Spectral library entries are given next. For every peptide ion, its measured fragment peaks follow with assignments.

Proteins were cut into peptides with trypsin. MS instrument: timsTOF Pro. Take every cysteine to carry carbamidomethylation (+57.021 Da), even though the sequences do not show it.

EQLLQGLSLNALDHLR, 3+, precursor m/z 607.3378
240.093=72(b2-H2O) 258.109=180(b2) 268.092=49 282.144=78 299.173=119 315.164=67(int. SLN) 325.185=66 338.181=84 341.179=54 349.219=62
350.181=83 353.179=199(b3-H2O) 355.235=95 361.225=52 368.178=133 408.231=76(y3-NH3) 417.196=48 419.728=194(y7(2+)) 422.244=51 425.259=490(y3)
486.779=51 491.750=48 496.928=74 509.773=50 520.794=103 524.288=114 528.309=49 539.284=54 540.286=332(y4) 576.327=48(y10(2+))
577.309=72 595.315=92(b5-NH3) 617.337=50 618.356=78 634.317=67 653.369=308(y5) 659.860=302(y12-H2O(2+)) 664.360=78 667.337=54 675.381=176
724.408=458(y6) 748.343=62 759.446=63 788.456=62 794.522=53 816.421=73 821.422=59(y7-NH3) 823.427=67 838.447=1000(y7) 838.487=63
846.443=57 848.436=73 849.415=115 851.429=54 875.499=101 885.485=48 951.536=322(y8) 1021.548=69(y9-NH3) 1038.563=491(y9) 1191.643=105(y11-NH3)
1208.679=141(y11) 1319.717=330(y12-NH3) 1335.728=217 1414.778=171
Confidence in the match: 0.99